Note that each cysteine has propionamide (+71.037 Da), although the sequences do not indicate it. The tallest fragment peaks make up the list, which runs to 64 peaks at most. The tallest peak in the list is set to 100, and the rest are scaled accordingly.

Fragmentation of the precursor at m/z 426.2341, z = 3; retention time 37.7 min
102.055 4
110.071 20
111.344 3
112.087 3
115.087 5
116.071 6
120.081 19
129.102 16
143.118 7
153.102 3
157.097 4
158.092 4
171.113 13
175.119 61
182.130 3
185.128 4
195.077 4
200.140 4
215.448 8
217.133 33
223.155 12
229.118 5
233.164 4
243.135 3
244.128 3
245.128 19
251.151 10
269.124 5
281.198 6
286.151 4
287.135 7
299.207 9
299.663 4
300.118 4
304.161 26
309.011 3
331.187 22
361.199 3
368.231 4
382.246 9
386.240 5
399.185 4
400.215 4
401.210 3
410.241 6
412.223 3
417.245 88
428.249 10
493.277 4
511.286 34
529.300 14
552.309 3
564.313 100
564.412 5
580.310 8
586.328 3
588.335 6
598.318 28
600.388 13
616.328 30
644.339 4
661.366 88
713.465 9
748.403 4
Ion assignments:
* 175.119 = y1 +R
* 304.161 = y2 +E
* 417.245 = y3 +I
* 564.313 = y4 +F
* 661.366 = y5 +P
* 331.187 = y5^2
* 748.403 = y6 +S
* 200.140 = b2 +KA
* 299.207 = b3 +V
* 428.249 = b4 +E
* 529.300 = b5 +T
* 616.328 = b6 +S
* 158.092 = y1-NH3
* 286.151 = y2-H2O
* 287.135 = y2-NH3
* 400.215 = y3-NH3
* 644.339 = y5-NH3
* 182.130 = b2-H2O
* 281.198 = b3-H2O
* 410.241 = b4-H2O
* 511.286 = b5-H2O
* 598.318 = b6-H2O
* 299.663 = b6-H2O^2
* 588.335 = a6
* 143.118 = AV-CO internal
* 171.113 = AV internal
* 217.133 = PF-CO internal
* 229.118 = VE internal
* 243.135 = IE internal
* 245.128 = PF internal
* 102.055 = Imm-E
* 112.087 = Imm-R-NH3
* 120.081 = Imm-F
Ranked matches:
  KAVETSPFIER | secure, 99%
PTMs: none
Matched intensity: 78%
Backbone bonds with an ion: 9 of 10
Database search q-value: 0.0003
Precursor neutral mass: 1275.680 Da
Order not shown by the fragments: K1-A2

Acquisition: Recorded for this sample: method: Q Exactive HF. The proteins underwent trypsin digestion. Fragmentation technique: HCD.